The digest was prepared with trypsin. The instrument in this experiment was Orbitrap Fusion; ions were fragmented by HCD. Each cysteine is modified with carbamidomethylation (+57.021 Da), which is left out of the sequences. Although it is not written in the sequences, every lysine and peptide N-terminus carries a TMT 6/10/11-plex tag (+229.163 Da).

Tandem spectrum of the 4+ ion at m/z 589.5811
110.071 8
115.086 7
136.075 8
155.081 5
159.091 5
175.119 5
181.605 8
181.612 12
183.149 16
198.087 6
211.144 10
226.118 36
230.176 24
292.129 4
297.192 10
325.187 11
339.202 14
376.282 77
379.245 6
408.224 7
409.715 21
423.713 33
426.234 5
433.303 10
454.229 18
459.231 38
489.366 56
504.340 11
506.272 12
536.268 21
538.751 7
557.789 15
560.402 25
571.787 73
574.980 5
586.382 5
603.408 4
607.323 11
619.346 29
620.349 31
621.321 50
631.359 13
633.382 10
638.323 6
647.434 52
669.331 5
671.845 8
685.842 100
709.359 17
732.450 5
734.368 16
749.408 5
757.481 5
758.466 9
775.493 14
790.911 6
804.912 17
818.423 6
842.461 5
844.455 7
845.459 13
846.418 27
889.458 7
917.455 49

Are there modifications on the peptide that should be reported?
Negative.

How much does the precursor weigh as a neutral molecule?
2354.295 Da, which is the difference m/z − 1.00728 multiplied by 4.

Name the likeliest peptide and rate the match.
TFCAHAPGAVEPLQSAIK
Chance of being right: 99%

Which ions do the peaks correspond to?
110.071: immonium H
155.081: int(PG)
183.149: int(PL-CO)
211.144: int(PL)
226.118: int(APG)
325.187: int(PGAV)
339.202: int(PLQ)
376.282: y1+
379.245: y5-H2O++
423.713: b5++
426.234: int(PLQS)
454.229: int(PGAVE)
459.231: b6++
489.366: y2+
536.268: b8++
560.402: y3+
571.787: b9++
621.321: b10++
638.323: b3+
647.434: y4+
685.842: b11++
709.359: b4+
734.368: b12++
757.481: y5-H2O+
758.466: y5-NH3+
775.493: y5+
790.911: b13++
818.423: a5+
846.418: b5+
889.458: b15-H2O++
917.455: b6+

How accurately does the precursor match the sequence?
Since the calculated m/z is 589.5778, the error works out to +5.5 ppm.

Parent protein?
NADH-quinone oxidoreductase subunit F (nuoF, P31979), residues 396 to 413.

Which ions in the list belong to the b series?
b3, b4, b5, b6, b8, b9, b10, b11, b12 and b13.

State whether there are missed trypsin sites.
None present.